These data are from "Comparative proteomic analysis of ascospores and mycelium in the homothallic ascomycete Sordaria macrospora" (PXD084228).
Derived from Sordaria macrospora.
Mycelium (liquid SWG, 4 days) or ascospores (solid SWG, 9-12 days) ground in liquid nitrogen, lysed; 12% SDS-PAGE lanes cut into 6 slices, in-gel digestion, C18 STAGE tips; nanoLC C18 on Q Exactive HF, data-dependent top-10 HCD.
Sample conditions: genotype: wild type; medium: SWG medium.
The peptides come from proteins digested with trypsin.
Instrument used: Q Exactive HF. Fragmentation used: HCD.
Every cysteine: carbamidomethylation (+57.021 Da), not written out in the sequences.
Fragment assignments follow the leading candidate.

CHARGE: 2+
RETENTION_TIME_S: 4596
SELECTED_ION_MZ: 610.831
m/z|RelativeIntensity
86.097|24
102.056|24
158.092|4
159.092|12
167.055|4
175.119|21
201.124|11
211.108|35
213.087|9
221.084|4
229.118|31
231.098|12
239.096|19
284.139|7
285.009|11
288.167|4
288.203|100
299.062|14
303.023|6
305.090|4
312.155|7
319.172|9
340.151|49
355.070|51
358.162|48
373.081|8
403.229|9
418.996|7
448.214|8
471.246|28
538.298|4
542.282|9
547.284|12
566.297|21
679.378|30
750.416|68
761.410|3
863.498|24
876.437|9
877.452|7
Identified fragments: 288.203 [y2]; 750.416 [y6]; 340.151 [b3-H2O]; 358.162 [b3]; 211.108 [b2-H2O]; 229.118 [b2]; 679.378 [y5]; 471.246 [b4]; 863.498 [y7]; 102.056 [imm(E)]; 86.097 [imm(L/I)]; 566.297 [y4]; 175.119 [y1]; 231.098 [int TE]; 201.124 [a2]; 213.087 [int TE-H2O]; 542.282 [b5]; 403.229 [y3]; 538.298 [y9-H2O++]; 158.092 [y1-NH3]
First choice: [Formyl]-VTELALYDIR - high
Modified residues: formylation on the N-terminus | Calculated mass: 1219.6449 Da | Matched intensity: 73% | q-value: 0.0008 | From protein: Malate dehydrogenase (SMACR_08400, A0A8S8ZBS2) | Residues: 44-53 | Taxon: Sordaria macrospora